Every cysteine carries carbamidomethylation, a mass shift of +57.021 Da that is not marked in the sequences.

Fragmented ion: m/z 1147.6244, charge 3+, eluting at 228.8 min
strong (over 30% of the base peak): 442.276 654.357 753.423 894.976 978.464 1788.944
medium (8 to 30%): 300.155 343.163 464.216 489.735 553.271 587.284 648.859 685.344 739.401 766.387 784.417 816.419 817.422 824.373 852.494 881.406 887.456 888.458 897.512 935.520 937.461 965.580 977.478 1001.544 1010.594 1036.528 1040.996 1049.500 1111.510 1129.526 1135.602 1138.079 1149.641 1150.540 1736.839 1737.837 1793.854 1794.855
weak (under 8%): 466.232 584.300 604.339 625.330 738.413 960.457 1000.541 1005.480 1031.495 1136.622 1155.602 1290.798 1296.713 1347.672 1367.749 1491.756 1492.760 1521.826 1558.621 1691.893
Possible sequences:
1. ALVDGASAVLIGSAAAATLPPEQSDAVLVVPDPVAR (prob. 0.90)
Calculated monoisotopic mass: 3439.8562 Da
Bond coverage: 13 of 35
Peak assignments: 343.163 is int VDGA, 442.276 is y4, 654.357 is y6, 685.344 is b8, 753.423 is y7, 784.417 is b9, 852.494 is y8, 894.976 is y17^2, 965.580 is y9, 1010.594 is b11, 1135.602 is y23-NH3^2, 1136.622 is b13-H2O, 1296.713 is b15, 1367.749 is b16, 1521.826 is y32^2, 1691.893 is y16, 1788.944 is y17

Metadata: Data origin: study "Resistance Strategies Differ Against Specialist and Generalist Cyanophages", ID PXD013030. Recorded for this sample: organism: Synechococcus; treatment: cyanophage infection. Proteins were proteolysed with trypsin. Peptides were fragmented with HCD and the spectra were recorded on Q Exactive.